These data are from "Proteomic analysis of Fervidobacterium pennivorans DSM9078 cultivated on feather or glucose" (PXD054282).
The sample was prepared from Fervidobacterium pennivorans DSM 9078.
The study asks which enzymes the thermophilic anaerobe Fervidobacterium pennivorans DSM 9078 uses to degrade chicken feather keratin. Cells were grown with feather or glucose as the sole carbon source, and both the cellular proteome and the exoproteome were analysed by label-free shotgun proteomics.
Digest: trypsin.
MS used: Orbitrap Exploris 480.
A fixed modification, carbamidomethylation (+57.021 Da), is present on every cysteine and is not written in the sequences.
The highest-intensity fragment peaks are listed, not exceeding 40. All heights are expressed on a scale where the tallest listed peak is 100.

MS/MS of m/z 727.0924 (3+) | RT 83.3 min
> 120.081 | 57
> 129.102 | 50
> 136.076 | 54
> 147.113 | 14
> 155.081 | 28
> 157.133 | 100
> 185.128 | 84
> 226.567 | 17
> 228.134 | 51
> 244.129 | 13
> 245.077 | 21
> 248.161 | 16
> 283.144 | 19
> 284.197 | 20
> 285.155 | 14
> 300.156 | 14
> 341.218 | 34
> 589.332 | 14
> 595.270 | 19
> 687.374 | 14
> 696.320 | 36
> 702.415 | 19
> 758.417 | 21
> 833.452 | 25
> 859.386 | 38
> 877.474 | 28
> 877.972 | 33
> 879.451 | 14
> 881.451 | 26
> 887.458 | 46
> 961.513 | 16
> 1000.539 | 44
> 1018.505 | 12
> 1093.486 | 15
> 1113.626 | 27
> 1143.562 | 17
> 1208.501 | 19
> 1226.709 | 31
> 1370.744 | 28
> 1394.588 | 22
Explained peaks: y1 +K = 147.113, y5 = 589.332, y6 +L = 702.415, y7 +M = 833.452, y8 +Q = 961.513, y12 = 1370.744, b2 +AL = 185.128, b3 +V = 284.197, y1-H2O = 129.102, a2 = 157.133, internal VAN = 285.155
Assignment: ALVANVKLPAQLQMLNIQSK
Conf.: very likely, 90%
Next best: none found
Intensity explained: 33%; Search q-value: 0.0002; Protein match: ABC-type maltose transport systems, permease component (Ferpe_0982, H9UC49); Position in protein: 419-438; Taxon: Fervidobacterium pennivorans; Order taken from the database: A1-L2, A4-L8, P9-L12, N16-S19
Probably co-isolated: VQLLIEAAVENVR, charge 2, m/z 727.42; its peaks: b2 = 228.134, b3 = 341.218, y6 = 687.374, y7 = 758.417, y8 = 887.458, y9 = 1000.539, y10 = 1113.626, y11 = 1226.709